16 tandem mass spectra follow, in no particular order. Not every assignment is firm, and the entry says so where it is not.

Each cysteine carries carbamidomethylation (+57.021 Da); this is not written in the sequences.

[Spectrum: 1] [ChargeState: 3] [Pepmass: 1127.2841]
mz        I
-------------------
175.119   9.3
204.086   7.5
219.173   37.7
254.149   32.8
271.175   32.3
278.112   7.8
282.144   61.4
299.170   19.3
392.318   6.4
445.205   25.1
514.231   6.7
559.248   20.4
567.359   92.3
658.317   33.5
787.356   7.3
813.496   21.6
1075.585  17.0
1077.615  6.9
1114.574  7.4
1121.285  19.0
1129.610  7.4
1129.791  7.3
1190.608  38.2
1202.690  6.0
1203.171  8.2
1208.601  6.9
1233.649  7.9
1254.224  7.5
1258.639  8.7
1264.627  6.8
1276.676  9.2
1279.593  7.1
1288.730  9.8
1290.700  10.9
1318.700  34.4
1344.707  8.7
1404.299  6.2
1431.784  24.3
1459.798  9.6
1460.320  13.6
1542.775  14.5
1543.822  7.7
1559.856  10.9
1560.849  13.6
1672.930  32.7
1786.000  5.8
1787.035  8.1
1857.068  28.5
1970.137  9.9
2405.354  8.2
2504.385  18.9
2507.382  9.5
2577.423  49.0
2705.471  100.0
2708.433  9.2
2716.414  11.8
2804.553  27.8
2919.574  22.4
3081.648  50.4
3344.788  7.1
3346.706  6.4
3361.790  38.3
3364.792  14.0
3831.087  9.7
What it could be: none found
Measured neutral mass: 3378.830 Da

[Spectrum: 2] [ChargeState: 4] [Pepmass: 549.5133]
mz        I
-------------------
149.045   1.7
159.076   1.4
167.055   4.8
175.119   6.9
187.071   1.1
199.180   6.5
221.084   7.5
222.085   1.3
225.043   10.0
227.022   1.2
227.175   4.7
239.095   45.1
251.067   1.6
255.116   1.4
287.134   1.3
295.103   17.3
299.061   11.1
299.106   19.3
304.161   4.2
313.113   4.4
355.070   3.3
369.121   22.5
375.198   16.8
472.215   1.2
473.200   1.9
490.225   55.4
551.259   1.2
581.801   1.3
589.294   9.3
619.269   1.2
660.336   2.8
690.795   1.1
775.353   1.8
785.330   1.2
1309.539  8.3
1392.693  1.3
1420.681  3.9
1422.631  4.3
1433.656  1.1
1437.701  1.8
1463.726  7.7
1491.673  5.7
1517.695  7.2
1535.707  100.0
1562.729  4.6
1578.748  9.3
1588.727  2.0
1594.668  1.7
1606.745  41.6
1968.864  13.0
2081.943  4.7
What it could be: {"ILLQGTPVAQMTEDAVDAER + a calcium ion in place of two protons (+37.947 Da) (site open)": 0.90}
Measured neutral mass: 2194.024 Da
Fragment ions:
1535.707 → b14
490.225 → y4
1606.745 → b15
375.198 → y3
1968.864 → y18
589.294 → y5
1578.748 → a15
1517.695 → b14-H2O
175.119 → y1
199.180 → a2
227.175 → b2
2081.943 → y19
304.161 → y2
1420.681 → b13
660.336 → y6
1588.727 → b15-H2O
473.200 → y4-NH3
775.353 → y7
159.076 → GT internal
287.134 → y2-NH3
1392.693 → a13
785.330 → y14++
472.215 → y4-H2O
187.071 → DA internal

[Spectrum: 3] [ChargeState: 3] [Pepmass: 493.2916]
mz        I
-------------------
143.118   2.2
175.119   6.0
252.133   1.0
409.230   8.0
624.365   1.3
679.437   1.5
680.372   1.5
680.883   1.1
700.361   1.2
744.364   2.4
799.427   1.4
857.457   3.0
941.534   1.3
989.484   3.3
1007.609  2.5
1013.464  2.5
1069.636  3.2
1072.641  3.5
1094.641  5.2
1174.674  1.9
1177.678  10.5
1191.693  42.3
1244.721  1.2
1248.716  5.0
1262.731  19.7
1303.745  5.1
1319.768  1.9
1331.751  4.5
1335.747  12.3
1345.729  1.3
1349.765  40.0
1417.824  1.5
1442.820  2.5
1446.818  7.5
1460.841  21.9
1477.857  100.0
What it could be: {"K(me)SAPSTGGVK(me)KPHR": 0.45, "K(me)SAPSTGGVKK(me)PHR": 0.10}
Same sequence; the site is what is uncertain.
Measured neutral mass: 1476.853 Da
Fragment ions for the leading candidate:
1477.857 → p
1335.747 → y13
1177.678 → y11
409.230 → y3
175.119 → y1
1303.745 → b13
1248.716 → y12
1069.636 → b11
679.437 → y5
799.427 → b9
941.534 → b10
700.361 → b8

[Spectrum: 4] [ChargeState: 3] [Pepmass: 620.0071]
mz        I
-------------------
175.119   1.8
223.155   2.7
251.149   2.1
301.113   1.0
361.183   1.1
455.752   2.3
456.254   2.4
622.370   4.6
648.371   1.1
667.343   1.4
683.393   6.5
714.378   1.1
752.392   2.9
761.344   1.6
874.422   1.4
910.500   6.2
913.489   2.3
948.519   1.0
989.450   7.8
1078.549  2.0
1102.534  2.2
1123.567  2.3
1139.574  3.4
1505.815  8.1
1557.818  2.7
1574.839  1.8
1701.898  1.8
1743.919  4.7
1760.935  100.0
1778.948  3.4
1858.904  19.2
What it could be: {"ASAAPKPEPVPVQK(fo)GEPK": 0.25, "ASAAPKPEPVPVQKGEPK(fo)": 0.10}
Same sequence; the site is what is uncertain.
Measured neutral mass: 1856.999 Da
Fragment ions for the leading candidate:
910.500 → y8
752.392 → b8
456.254 → y8++ M+1
455.752 → y8++
714.378 → y6
948.519 → b10

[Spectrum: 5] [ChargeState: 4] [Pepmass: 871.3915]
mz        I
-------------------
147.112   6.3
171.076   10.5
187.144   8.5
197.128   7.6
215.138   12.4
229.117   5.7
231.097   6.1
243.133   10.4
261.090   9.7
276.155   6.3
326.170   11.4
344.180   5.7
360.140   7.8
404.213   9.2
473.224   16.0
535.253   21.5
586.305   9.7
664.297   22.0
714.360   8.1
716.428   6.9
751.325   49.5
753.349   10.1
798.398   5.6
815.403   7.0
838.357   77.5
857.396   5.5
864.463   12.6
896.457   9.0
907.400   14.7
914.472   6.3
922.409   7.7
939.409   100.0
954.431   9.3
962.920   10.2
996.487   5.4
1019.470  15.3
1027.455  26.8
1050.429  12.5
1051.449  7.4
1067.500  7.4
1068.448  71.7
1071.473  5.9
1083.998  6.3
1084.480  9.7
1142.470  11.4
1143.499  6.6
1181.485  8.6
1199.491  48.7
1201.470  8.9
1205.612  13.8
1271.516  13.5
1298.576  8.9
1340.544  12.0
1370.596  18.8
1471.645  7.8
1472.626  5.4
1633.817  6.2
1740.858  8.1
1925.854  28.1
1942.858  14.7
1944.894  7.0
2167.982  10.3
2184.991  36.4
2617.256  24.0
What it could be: {"LTEELQTVEN(deam)GYHDNPTLEVMETSSEMQEK": 0.75, "LTEELQTVENGYHDN(deam)PTLEVMETSSEMQEK": 0.20}
Same sequence; the site is what is uncertain.
Measured neutral mass: 3481.537 Da
Fragment ions for the leading candidate:
939.409 → y8
838.357 → y7
1068.448 → y9
751.325 → y6
1199.491 → y10
2184.991 → b19
1925.854 → b17-NH3
664.297 → y5
535.253 → y4
473.224 → b4
1019.470 → b18-H2O++
1942.858 → b17
1050.429 → y9-H2O
215.138 → b2
326.170 → b3-H2O
243.133 → EL internal
2167.982 → b19-NH3
962.920 → b17-H2O++
261.090 → ME internal
1084.480 → b19-NH3++
586.305 → b5
404.213 → y3
896.457 → b8-H2O
1298.576 → y11
1181.485 → y10-H2O
187.144 → a2
714.360 → b6
360.140 → TEE internal
197.128 → b2-H2O
815.403 → b7
147.112 → y1
276.155 → y2
914.472 → b8
1083.998 → b19-H2O++
231.097 → TE internal
344.180 → b3
229.117 → VE internal
798.398 → b7-NH3

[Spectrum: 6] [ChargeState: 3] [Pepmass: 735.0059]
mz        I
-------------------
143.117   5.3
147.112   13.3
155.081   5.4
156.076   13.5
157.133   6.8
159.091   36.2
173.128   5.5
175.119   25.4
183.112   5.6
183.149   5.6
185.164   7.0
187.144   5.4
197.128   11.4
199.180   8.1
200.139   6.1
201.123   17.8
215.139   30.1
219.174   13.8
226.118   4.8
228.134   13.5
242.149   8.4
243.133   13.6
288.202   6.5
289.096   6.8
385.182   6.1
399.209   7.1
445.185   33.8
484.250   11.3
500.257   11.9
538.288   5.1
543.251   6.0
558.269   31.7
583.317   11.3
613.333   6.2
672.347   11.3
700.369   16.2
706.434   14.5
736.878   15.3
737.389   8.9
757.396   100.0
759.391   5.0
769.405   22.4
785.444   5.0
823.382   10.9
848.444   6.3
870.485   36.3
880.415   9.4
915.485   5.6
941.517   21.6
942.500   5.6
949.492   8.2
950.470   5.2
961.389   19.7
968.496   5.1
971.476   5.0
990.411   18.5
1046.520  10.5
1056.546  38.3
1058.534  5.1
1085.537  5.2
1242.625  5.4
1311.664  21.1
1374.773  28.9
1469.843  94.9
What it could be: {"CQK(fo)ICDQWDALGSLTHSR": 0.85}
Theoretical neutral mass: 2201.9946 Da | Measured neutral mass: 2201.996 Da
Fragment ions:
757.396 → y7
1056.546 → y10
870.485 → y8
159.091 → imm(W)
445.185 → b3
558.269 → b4
215.139 → LT internal
175.119 → y1
941.517 → y9
961.389 → b7
201.123 → SL internal
700.369 → y6
500.257 → y4
197.128 → LT-H2O internal
823.382 → y14++
242.149 → ALG internal
399.209 → y3
289.096 → b2
613.333 → y5
183.112 → SL-H2O internal
173.128 → SL-CO internal
187.144 → LT-CO internal
1242.625 → y11

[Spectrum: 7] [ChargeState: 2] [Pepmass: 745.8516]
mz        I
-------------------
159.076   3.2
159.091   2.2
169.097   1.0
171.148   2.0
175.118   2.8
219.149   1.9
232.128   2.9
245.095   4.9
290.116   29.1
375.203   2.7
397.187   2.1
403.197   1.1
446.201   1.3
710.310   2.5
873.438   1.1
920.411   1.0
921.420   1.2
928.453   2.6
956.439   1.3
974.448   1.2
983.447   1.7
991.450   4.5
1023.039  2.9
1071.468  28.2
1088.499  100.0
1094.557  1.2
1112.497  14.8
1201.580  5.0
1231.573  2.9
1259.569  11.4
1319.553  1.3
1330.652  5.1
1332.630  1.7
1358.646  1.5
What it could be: {"TGMLPANYIEFVN and a sodium ion in place of a proton (+21.982 Da), position not fixed by the fragments": 0.90}
Measured neutral mass: 1489.689 Da
Fragment ions:
1088.499 → y9
290.116 → b3
1071.468 → y9-NH3
1112.497 → b10
1259.569 → b11
1330.652 → a12
1201.580 → y10
991.450 → y8
159.076 → b2
1231.573 → a11
232.128 → y2
375.203 → a4
710.310 → PANYIE(na) internal
1332.630 → y11
1358.646 → b12
446.201 → PANY internal
403.197 → b4
169.097 → PA internal
920.411 → y7

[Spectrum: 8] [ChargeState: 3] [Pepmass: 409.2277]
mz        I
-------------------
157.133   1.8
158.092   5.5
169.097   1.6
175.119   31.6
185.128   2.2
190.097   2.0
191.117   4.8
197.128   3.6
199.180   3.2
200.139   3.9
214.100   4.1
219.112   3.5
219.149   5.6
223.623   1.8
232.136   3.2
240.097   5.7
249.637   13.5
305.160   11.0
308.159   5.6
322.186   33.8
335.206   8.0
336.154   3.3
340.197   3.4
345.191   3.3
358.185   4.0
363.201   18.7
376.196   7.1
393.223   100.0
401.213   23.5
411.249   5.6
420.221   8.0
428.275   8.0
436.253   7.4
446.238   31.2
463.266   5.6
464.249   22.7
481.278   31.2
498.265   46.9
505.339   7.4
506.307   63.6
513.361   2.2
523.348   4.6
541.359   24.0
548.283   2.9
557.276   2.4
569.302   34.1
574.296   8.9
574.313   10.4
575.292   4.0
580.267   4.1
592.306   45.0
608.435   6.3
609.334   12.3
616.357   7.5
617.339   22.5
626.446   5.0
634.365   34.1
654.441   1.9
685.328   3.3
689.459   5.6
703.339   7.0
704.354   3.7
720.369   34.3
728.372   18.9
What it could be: {"K(me)GYTQQLAFR": 0.85}
Theoretical neutral mass: 1224.6615 Da | Measured neutral mass: 1224.661 Da
Fragment ions:
393.223 → y3
506.307 → y4
592.306 → b5
720.369 → b6
634.365 → y5
322.186 → y2
175.119 → y1
446.238 → b4-H2O
464.249 → b4
617.339 → y5-NH3
363.201 → b3
305.160 → y2-NH3
574.296 → b5-H2O
335.206 → a3
436.253 → a4
376.196 → y3-NH3
703.339 → b6-NH3
158.092 → y1-NH3
191.117 → AF-CO internal
200.139 → b2
219.112 → AF internal
345.191 → b3-H2O
185.128 → LA internal
223.623 → b4-H2O++
157.133 → LA-CO internal

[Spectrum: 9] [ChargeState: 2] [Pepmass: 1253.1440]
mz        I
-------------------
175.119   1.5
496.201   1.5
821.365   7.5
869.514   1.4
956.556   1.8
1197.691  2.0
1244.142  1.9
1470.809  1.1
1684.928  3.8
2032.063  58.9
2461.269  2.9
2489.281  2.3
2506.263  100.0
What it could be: {"VTASDPLDTLGSEGALSPGGVASLLR with a sodium ion in place of a proton (+21.982 Da); the site is not settled": 0.40}
Measured neutral mass: 2504.273 Da
Fragment ions:
2032.063 → y21
821.365 → b8
1684.928 → y18
1197.691 → y13
1244.142 → p-H2O++
956.556 → y10
175.119 → y1
869.514 → y9
1470.809 → y16

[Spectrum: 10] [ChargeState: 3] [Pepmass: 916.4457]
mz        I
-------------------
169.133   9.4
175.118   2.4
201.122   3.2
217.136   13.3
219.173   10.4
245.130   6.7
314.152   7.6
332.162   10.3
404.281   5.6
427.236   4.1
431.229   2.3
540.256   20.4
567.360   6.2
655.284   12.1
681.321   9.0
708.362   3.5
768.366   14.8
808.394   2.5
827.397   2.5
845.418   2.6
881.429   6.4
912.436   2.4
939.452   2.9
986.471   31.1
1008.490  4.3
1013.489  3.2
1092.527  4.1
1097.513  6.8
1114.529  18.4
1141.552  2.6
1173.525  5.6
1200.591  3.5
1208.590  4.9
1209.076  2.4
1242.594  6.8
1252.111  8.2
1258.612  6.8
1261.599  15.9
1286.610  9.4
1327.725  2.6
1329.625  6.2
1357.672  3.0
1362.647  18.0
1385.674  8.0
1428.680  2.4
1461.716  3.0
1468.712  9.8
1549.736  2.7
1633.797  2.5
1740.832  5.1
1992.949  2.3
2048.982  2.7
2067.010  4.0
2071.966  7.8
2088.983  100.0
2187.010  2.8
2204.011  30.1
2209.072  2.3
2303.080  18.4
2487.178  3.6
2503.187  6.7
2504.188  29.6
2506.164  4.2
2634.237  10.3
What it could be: none found
Measured neutral mass: 2746.315 Da

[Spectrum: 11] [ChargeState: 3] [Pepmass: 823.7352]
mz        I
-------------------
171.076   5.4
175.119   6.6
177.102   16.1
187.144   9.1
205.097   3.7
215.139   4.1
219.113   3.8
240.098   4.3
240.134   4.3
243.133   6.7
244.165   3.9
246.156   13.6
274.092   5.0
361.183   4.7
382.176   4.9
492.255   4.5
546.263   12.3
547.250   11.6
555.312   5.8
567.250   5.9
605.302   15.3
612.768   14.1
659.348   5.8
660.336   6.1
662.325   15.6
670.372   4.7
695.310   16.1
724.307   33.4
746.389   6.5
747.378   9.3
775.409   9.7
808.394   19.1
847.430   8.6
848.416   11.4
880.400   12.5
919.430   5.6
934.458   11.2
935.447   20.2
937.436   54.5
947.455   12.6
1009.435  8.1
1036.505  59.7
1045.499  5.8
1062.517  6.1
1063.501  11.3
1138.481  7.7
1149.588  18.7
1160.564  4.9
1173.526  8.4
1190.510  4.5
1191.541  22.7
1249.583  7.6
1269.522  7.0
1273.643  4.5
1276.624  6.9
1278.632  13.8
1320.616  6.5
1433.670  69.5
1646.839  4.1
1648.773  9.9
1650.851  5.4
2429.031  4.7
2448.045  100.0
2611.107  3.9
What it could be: {"HETAQQLEVLEQ(deam)QSTSLGQDAR": 0.50, "HETAQQLEVLEQQ(deam)STSLGQDAR": 0.45}
Same sequence; the site is what is uncertain.
Measured neutral mass: 2468.184 Da
Fragment ions for the leading candidate:
1036.505 → b9
937.436 → b8
808.394 → b7
1149.588 → b10
695.310 → b6
1278.632 → b11
246.156 → y2
546.263 → y5
934.458 → y9
847.430 → y8
243.133 → LE internal
175.119 → y1
1062.517 → y10
567.250 → b5
659.348 → y6
1045.499 → y10-NH3
919.430 → b8-H2O
361.183 → y3
215.139 → LE-CO internal

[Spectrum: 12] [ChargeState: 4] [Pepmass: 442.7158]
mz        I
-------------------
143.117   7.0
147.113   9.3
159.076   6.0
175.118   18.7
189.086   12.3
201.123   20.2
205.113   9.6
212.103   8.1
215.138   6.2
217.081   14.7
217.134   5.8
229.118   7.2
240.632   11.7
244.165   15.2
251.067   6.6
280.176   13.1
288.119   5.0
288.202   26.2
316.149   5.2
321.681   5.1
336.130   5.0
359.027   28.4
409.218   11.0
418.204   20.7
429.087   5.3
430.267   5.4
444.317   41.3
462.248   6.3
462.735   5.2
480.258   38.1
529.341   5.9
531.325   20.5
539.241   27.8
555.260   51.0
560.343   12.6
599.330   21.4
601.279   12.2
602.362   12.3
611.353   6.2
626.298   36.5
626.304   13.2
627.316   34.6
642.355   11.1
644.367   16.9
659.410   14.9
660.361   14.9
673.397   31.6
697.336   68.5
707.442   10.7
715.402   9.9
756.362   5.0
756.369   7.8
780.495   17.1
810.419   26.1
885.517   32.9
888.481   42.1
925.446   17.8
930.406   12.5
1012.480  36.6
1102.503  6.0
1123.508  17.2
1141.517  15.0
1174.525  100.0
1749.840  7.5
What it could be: {"K(me)HEAFESDLAAHQDR": 0.90}
Theoretical neutral mass: 1766.8336 Da | Measured neutral mass: 1766.834 Da
Fragment ions:
697.336 → y6
555.260 → y4
480.258 → b4
1012.480 → y9
626.298 → y5
810.419 → y7
418.204 → y3
175.118 → y1
925.446 → y8
1123.508 → y10-H2O
1141.517 → y10
280.176 → b2
240.632 → b4++
409.218 → b3
205.113 → b3++
756.369 → b6
462.248 → b4-H2O
316.149 → SDL internal

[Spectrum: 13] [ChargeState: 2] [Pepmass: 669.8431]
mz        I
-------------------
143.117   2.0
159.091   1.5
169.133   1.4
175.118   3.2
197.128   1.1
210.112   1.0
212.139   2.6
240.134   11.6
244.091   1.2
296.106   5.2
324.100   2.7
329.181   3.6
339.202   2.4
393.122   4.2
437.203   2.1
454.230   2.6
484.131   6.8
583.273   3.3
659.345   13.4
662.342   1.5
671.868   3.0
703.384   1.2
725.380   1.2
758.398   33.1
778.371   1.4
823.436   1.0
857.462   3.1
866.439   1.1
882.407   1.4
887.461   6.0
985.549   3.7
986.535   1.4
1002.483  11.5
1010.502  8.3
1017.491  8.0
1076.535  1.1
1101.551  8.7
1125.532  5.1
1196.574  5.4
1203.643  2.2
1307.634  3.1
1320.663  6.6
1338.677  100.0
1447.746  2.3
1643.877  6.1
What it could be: {"K(me)ADGSYAAWLSR": 0.40}
Measured neutral mass: 1337.672 Da
Fragment ions:
1338.677 → p
1010.502 → y9
1196.574 → y11
1125.532 → y10
329.181 → b3
175.118 → y1
159.091 → imm(W)
778.371 → b8
703.384 → y6
197.128 → b2-NH3
866.439 → y7

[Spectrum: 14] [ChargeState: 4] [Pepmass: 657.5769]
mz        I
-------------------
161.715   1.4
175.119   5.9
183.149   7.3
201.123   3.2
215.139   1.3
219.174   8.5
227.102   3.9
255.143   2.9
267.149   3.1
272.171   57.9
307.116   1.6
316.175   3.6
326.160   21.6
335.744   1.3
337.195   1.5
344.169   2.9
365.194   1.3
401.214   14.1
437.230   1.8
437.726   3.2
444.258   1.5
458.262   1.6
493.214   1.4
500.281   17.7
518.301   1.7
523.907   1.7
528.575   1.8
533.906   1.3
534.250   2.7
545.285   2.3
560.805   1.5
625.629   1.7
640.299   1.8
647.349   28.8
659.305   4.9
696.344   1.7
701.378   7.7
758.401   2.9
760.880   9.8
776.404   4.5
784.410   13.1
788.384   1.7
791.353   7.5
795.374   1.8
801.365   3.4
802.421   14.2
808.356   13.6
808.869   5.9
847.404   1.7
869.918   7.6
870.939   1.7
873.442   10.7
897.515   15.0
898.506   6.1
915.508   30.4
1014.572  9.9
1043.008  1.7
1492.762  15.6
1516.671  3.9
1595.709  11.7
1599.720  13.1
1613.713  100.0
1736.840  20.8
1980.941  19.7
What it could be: {"FFLHGVTLVPIEEFSPEFVEPR plus a calcium ion in place of two protons (+37.947 Da), site not determined": 0.90}
Measured neutral mass: 2626.278 Da
Fragment ions:
1613.713 → y13
272.171 → y2
915.508 → b8
647.349 → y5
1736.840 → b15-H2O
1980.941 → b17
500.281 → y4
897.515 → b8-H2O
802.421 → b7
401.214 → y3
784.410 → b7-H2O
1595.709 → y13-H2O
873.442 → y7
1014.572 → b9
760.880 → b13++
701.378 → b6
175.119 → y1
776.404 → y6
227.102 → PE internal
1516.671 → y12
201.123 → VT internal
267.149 → a2
255.143 → y2-NH3
545.285 → b4
437.230 → y7++
696.344 → b12++
458.262 → b8++
215.139 → TL internal

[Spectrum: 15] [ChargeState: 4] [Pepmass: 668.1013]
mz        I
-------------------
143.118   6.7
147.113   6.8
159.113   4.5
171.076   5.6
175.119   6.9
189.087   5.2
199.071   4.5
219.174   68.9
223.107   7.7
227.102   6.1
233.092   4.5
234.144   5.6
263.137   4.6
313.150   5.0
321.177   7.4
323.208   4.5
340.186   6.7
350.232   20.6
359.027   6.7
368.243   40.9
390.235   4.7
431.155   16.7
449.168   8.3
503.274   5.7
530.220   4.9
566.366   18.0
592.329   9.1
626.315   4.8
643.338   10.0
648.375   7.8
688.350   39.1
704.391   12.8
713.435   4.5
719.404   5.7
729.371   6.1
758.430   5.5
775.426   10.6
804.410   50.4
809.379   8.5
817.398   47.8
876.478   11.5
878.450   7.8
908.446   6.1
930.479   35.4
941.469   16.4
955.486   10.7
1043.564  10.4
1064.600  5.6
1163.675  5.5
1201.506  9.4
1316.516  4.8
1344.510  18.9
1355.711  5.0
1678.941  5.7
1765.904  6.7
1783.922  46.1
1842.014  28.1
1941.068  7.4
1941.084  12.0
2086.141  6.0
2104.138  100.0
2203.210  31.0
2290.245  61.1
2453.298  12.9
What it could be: {"ESYSVYVYK(ac)VLKQVHPDTGISSK": 0.50, "ESYSVYVYKVLK(ac)QVHPDTGISSK": 0.35}
Same sequence; the site is what is uncertain.
Measured neutral mass: 2668.376 Da
Fragment ions for the leading candidate:
2104.138 → y18
2290.245 → y20
804.410 → y8
2203.210 → y19
1842.014 → y16
941.469 → y9
2453.298 → y21
1941.084 → y17
1043.564 → y18-H2O++
592.329 → y6
449.168 → b4-H2O
321.177 → y3
147.113 → y1
143.118 → imm(K(ac))
2086.141 → y18-H2O
1678.941 → y15
234.144 → y2
189.087 → a2
199.071 → b2-H2O

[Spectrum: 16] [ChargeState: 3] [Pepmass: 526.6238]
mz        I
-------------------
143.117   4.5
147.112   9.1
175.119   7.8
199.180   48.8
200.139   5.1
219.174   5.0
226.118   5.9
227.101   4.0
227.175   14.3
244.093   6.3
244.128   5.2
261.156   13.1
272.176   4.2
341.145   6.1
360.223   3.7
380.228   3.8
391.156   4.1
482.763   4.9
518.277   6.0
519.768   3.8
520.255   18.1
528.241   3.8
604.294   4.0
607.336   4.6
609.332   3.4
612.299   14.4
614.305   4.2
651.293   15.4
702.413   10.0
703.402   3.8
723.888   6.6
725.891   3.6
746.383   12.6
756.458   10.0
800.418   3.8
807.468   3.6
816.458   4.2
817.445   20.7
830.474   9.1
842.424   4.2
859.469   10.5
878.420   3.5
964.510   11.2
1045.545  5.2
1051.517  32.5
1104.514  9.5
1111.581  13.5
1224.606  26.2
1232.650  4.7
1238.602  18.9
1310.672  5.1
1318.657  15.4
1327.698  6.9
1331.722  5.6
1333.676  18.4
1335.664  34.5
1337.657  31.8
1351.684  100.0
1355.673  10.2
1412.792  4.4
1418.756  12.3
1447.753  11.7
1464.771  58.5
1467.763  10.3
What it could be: none found
Measured neutral mass: 1576.850 Da

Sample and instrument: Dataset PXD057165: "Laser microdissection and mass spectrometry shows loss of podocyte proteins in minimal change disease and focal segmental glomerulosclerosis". Organism of origin: Homo sapiens. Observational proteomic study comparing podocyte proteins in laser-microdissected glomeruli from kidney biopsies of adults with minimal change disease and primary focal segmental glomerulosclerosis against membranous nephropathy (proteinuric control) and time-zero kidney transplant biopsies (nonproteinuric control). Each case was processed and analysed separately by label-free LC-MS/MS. The sample was digested using trypsin. Instrument = Q Exactive.